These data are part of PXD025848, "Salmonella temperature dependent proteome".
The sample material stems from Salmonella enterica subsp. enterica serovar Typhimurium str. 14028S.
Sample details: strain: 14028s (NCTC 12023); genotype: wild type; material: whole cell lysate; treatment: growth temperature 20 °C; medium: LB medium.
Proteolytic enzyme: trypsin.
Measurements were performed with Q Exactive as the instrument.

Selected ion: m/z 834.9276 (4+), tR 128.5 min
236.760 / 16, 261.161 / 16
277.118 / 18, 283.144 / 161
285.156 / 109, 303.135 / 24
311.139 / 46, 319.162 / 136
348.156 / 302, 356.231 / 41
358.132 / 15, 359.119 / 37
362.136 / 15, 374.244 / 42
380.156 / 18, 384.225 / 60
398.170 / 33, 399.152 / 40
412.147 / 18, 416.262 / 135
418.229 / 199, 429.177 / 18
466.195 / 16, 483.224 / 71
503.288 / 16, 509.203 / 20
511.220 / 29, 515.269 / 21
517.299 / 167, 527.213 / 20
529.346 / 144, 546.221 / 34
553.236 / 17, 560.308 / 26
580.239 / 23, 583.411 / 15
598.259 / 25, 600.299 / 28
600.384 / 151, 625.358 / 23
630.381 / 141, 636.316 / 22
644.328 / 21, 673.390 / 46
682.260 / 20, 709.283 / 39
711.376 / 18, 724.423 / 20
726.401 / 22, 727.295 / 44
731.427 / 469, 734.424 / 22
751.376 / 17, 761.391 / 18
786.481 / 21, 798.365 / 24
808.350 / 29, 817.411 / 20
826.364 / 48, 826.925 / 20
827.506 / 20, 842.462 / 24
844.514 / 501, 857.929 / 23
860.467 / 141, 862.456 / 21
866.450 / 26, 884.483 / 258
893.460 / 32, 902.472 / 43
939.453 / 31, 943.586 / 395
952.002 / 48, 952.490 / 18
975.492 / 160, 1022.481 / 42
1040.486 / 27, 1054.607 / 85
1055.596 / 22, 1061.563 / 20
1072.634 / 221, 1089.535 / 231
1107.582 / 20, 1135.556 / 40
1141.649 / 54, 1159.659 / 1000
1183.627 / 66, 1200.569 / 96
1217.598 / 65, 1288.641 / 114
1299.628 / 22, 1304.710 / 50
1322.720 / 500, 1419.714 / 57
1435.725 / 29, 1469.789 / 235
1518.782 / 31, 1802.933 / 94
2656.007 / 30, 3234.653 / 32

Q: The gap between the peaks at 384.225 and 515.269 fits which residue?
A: The gap comes to 131.044. The residue that fits is methionine (M), residue mass 131.040.

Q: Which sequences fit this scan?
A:
1. GLNVMQNLLTAHPDVQAVFAQNDEMALGALR, probability 99%

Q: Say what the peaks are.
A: 285.156 [b3]; 356.231 [a4]; 359.119 [NDE internal]; 384.225 [b4]; 416.262 [y4]; 429.177 [AQND internal]; 515.269 [b5]; 529.346 [y5]; 600.299 [y11-H2O^2]; 600.384 [y6]; 636.316 [y12-NH3^2]; 731.427 [y7]; 842.462 [y8-H2O]; 857.929 [b16-NH3^2]; 860.467 [y8]; 866.450 [b16^2]; 893.460 [b17-NH3^2]; 975.492 [y9]; 1089.535 [y10]; 1200.569 [y11-NH3]; 1217.598 [y11]; 1288.641 [y12]; 1435.725 [y13]; 1802.933 [b17]
Likely co-fragmented peptide: AEFYSEVLTLVVDGK/2 at m/z 835.44, with 319.162 [y3]; 348.156 [b3]; 418.229 [y4]; 511.220 [b4]; 517.299 [y5]; 630.381 [y6]; 727.295 [b6]; 826.364 [b7]; 844.514 [y8]; 939.453 [b8]; 943.586 [y9]; 1072.634 [y10]; 1159.659 [y11]; 1322.720 [y12]; 1469.789 [y13]